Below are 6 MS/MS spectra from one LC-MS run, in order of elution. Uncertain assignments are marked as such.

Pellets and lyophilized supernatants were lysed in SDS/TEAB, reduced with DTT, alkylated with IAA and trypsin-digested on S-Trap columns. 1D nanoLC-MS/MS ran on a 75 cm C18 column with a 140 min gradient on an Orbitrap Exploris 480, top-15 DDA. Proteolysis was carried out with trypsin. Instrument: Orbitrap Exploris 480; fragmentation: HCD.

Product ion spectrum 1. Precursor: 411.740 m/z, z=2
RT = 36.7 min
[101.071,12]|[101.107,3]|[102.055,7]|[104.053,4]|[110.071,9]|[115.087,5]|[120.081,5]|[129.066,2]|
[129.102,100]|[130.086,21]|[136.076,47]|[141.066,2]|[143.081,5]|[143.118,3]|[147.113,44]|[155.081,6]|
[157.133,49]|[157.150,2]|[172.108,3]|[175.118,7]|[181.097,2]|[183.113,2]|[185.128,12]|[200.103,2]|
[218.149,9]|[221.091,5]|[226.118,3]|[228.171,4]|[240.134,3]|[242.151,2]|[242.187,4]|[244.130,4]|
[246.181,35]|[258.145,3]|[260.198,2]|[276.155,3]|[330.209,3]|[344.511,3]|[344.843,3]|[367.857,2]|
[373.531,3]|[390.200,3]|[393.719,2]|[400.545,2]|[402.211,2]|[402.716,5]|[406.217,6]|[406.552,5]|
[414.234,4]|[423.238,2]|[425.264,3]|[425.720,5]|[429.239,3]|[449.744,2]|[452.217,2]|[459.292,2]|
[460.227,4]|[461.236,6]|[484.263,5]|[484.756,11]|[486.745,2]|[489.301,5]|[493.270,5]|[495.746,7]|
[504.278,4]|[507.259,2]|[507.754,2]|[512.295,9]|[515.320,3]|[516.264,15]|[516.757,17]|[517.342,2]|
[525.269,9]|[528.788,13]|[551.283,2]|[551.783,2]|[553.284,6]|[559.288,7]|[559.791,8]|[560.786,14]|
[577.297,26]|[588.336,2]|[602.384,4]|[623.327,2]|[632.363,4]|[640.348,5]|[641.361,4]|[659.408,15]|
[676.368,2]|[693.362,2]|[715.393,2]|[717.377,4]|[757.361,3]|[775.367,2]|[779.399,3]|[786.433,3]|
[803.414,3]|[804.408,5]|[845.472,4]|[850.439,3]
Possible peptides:
- YGIKDVK: medium
Fragment ions: {"101.107": "imm K", "129.102": "y1-H2O", "130.086": "y1-NH3", "136.076": "imm Y", "147.113": "y1", "221.091": "b2", "228.171": "y2-H2O", "246.181": "y2", "330.209": "y6 2+", "414.234": "internal GIKD", "489.301": "y4", "559.288": "b5-H2O", "577.297": "b5", "602.384": "y5", "659.408": "y6", "676.368": "b6"}
Looks chimeric with: LAGM[Oxidation]KEELQAK, charge 3, m/z 411.89; its peaks: b2 185.128, y2 218.149, b3 242.151, y4 459.292, y5 588.336, y6 717.377, b7 775.367, y7 845.472

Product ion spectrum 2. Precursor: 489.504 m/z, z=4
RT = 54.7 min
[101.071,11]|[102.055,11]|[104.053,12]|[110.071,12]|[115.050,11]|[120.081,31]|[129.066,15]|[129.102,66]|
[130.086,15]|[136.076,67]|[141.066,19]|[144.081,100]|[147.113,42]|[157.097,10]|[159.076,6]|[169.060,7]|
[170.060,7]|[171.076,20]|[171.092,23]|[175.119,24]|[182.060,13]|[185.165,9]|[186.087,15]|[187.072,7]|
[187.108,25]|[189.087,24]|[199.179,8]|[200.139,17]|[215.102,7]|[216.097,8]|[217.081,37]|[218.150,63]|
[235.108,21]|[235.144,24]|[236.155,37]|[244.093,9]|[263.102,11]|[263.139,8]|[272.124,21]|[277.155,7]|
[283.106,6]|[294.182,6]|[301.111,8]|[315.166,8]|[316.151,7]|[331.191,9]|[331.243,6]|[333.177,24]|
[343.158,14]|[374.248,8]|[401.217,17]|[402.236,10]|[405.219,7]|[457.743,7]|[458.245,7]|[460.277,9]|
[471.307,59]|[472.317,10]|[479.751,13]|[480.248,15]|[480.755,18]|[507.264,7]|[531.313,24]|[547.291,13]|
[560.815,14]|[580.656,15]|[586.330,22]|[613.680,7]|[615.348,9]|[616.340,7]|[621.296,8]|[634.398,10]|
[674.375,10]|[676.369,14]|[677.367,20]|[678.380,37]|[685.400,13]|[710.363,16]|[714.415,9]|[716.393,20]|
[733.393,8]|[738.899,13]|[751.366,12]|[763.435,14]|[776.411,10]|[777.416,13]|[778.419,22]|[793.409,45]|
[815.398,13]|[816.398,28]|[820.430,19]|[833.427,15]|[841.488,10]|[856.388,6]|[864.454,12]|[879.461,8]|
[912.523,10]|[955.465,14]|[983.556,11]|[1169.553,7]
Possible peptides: unassigned
Several fragments fit a peptide of similar m/z: GGADFAEIAK, charge 2, m/z 489.75; its peaks: b2 115.050, y1 147.113, b3 186.087, y2 218.150, y4 460.277, y5 531.313, y6 678.380, y7 793.409

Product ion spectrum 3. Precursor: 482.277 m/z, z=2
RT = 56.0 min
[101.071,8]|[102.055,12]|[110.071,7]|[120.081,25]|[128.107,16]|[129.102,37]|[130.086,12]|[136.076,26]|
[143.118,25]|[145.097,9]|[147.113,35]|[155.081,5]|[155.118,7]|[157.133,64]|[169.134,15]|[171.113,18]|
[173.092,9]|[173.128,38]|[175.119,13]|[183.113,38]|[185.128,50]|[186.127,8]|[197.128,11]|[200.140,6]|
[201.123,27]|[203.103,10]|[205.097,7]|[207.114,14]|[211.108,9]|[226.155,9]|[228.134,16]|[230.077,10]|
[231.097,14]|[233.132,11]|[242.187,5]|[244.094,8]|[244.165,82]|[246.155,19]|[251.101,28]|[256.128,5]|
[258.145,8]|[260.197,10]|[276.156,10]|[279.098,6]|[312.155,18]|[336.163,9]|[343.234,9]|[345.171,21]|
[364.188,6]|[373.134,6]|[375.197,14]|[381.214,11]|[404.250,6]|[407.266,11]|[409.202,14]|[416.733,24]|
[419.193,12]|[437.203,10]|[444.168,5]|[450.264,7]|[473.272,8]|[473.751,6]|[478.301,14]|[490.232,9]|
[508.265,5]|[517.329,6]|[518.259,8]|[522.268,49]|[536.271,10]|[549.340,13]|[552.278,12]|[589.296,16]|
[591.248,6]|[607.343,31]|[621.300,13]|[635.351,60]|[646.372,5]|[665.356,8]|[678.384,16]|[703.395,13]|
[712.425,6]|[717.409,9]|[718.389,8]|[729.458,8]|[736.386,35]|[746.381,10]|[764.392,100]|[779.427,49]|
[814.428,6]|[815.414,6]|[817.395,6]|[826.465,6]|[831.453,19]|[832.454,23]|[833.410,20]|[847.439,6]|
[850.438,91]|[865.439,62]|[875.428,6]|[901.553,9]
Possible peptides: no confident match
Several fragments fit a peptide of similar m/z: VTELFEAR, charge 2, m/z 482.76; its peaks: y1 175.119, b2 201.123, y2 246.155, y3 375.197, y4 522.268, y5 635.351, y6 764.392, y7 865.439

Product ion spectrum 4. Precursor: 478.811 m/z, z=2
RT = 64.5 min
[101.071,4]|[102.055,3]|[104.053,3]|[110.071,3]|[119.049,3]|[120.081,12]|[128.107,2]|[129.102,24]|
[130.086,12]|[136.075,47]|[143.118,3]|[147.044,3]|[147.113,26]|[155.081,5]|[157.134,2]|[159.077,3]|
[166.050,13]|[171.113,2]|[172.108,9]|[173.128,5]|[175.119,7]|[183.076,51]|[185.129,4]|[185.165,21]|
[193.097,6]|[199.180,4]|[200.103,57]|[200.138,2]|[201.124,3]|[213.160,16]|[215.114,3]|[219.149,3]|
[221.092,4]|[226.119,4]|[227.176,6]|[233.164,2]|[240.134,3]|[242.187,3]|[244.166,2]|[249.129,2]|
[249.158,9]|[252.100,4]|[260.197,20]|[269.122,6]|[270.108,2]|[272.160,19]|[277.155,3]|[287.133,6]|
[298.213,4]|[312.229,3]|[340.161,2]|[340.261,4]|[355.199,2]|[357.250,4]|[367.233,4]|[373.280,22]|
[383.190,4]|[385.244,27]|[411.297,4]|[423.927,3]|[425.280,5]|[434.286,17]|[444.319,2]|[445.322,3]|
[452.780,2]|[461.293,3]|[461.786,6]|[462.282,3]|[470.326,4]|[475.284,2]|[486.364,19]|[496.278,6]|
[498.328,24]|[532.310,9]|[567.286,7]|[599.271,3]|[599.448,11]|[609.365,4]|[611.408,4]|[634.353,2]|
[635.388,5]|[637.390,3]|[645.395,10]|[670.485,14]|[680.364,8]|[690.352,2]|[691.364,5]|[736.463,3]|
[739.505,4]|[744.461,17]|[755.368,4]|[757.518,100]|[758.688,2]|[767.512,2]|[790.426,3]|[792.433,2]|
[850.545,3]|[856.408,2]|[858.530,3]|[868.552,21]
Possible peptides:
- AQSAIILLK: high
Fragment ions: {"101.071": "imm Q", "129.102": "y1-H2O", "130.086": "y1-NH3", "147.113": "y1", "157.134": "internal AI-CO", "159.077": "internal SA", "172.108": "a2", "183.076": "b2-NH3", "185.129": "internal AI", "199.180": "internal II-CO", "200.103": "b2", "227.176": "internal II", "242.187": "y2-H2O", "260.197": "y2", "269.122": "b3-H2O", "270.108": "b3-NH3", "272.160": "internal SAI", "287.133": "b3", "298.213": "internal AII", "340.161": "b4-H2O", "340.261": "internal IIL", "373.280": "y3", "385.244": "internal SAII", "411.297": "internal AIIL", "434.286": "y8-H2O 2+", "486.364": "y4", "599.448": "y5", "670.485": "y6", "739.505": "y7-H2O", "757.518": "y7", "868.552": "y8-NH3"}
Looks chimeric with: VLVLGSGALK, charge 2, m/z 478.81; its peaks: b2 213.160, b3 312.229, y5 475.284, y6 532.310, y7 645.395, y8 744.461

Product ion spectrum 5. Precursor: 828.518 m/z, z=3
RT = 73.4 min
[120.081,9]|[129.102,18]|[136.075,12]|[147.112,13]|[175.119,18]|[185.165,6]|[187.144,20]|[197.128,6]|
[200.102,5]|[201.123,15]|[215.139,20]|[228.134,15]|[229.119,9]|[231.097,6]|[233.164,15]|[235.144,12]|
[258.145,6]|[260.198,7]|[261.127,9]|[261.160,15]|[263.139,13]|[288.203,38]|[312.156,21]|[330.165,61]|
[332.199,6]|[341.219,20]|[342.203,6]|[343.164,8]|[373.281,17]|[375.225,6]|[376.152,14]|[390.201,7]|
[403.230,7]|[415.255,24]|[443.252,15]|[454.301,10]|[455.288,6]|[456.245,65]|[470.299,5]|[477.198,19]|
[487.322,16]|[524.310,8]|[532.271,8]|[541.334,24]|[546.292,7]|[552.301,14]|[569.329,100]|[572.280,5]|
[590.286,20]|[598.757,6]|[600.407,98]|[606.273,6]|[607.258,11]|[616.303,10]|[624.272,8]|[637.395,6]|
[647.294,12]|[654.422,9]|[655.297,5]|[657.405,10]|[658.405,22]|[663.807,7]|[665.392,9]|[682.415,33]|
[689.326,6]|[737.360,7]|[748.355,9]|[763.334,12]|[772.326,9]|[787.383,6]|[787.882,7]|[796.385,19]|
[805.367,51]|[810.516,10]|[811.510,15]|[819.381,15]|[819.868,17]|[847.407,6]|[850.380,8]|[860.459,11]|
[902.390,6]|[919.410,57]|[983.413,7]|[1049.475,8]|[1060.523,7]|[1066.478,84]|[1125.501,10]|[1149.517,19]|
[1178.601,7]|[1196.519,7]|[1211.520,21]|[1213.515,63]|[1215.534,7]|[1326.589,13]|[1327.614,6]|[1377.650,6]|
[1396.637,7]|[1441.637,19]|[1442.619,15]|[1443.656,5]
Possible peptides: unknown
Several fragments fit a peptide of similar m/z: ITDIM[Oxidation]FNGTDEDLR, charge 2, m/z 828.38; its peaks: y1 175.119, b2 215.139, y2 288.203, b3 330.165, y3 403.230, b4 443.252, y4 532.271, b5 590.286, y7 805.367, y8 919.410, y9 1066.478, y10 1213.515

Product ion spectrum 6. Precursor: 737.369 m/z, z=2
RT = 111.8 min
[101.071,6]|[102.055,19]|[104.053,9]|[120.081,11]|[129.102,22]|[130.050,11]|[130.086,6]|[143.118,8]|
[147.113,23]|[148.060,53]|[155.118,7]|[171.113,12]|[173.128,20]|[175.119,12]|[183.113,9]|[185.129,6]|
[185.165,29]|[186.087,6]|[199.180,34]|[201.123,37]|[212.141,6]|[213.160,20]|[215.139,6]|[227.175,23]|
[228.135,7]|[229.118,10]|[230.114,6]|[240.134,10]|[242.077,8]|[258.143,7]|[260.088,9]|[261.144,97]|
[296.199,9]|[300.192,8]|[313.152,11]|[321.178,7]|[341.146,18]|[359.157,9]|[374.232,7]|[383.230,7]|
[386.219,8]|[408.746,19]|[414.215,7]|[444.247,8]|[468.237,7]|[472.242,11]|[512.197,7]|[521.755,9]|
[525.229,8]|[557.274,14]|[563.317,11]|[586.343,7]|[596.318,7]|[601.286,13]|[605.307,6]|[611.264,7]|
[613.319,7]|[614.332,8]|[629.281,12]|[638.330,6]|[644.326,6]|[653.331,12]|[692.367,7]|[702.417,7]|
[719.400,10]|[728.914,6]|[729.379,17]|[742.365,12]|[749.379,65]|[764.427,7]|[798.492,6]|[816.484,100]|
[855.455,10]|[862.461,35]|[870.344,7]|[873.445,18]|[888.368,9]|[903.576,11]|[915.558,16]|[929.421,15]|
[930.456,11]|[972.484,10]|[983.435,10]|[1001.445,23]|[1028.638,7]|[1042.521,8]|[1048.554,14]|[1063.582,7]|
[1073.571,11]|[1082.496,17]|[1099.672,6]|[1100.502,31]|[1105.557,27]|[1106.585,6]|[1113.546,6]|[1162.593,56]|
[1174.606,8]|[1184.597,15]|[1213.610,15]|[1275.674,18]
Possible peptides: no confident match
Several fragments fit a peptide of similar m/z: VIDGATNEELAALVPTIAISSK, charge 3, m/z 738.07; its peaks: y1 147.113, b2 213.160, y3 321.178, y8 816.484, b9 929.421, y10 1028.638, y11 1099.672, b11 1113.546